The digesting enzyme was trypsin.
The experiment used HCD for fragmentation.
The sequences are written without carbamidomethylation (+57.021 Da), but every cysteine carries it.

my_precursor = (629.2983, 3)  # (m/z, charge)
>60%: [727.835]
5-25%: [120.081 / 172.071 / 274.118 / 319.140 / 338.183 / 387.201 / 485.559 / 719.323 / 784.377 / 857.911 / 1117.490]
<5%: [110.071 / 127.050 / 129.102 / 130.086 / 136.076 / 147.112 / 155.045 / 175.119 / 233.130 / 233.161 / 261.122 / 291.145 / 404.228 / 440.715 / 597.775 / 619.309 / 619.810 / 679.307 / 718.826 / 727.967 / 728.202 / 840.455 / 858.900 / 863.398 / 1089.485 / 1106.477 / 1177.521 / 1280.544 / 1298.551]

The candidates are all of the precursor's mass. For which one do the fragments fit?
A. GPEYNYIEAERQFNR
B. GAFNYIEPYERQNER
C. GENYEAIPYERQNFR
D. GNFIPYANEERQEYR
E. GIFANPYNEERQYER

Answer: D (GNFIPYANEERQEYR). Looking at matched b and y ions, we get 1 for A, 1 for B, 1 for C, 10 for D and 2 for E.

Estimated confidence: 0.99
Assignments:
- y1+, 175.119
- y2+, 338.183
- y6++, 440.715
- y9++, 597.775
- y10++, 679.307
- y11++, 727.835
- y12++, 784.377
- y13++, 857.911
- b2+, 172.071
- b3+, 319.140
- y6-NH3+, 863.398
- y8-NH3+, 1106.477
- y9-NH3+, 1177.521
- y11-H2O++, 718.826
- y11-NH3++, 719.323
- b2-NH3+, 155.045
- b10-H2O+, 1117.490
- a3+, 291.145
- internal-PY-CO, 233.130
- internal-PY, 261.122
- immonium F, 120.081
- immonium Y, 136.076